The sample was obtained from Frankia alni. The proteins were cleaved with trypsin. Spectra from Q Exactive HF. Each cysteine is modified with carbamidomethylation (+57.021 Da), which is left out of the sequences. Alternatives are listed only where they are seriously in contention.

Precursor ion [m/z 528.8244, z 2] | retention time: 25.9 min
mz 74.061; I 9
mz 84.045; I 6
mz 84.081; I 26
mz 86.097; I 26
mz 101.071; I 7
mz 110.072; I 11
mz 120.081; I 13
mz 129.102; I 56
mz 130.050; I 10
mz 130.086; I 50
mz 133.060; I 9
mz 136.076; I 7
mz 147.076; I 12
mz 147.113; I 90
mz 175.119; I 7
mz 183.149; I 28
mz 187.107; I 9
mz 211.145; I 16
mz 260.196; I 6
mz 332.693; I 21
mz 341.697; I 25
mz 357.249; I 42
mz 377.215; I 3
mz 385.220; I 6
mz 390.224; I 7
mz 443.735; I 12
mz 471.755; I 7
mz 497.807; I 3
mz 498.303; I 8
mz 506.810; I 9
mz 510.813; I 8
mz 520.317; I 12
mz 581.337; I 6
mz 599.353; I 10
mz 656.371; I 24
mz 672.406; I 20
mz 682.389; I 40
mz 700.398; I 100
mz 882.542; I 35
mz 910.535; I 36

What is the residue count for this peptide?
Peptide length = 9 residues.

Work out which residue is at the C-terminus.
K = lysine.

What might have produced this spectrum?
RVELTTPIK 99%

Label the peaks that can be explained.
147.113 y1 +K
260.196 y2 +I
357.249 y3 +P
385.220 b3 +RVE
498.303 b4 +L
599.353 b5 +T
700.398 b6 +T
910.535 b8 +PI
129.102 y1-H2O
130.086 y1-NH3
581.337 b5-H2O
682.389 b6-H2O
341.697 b6-H2O^2+
390.224 b7-H2O^2+
672.406 a6
882.542 a8
183.149 int(PI-CO)
211.145 int(PI)
74.061 immonium T
84.045 immonium E-H2O
84.081 immonium K-NH3
86.097 immonium L/I

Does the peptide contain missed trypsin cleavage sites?
No cut occurred after R1, so the count is 1.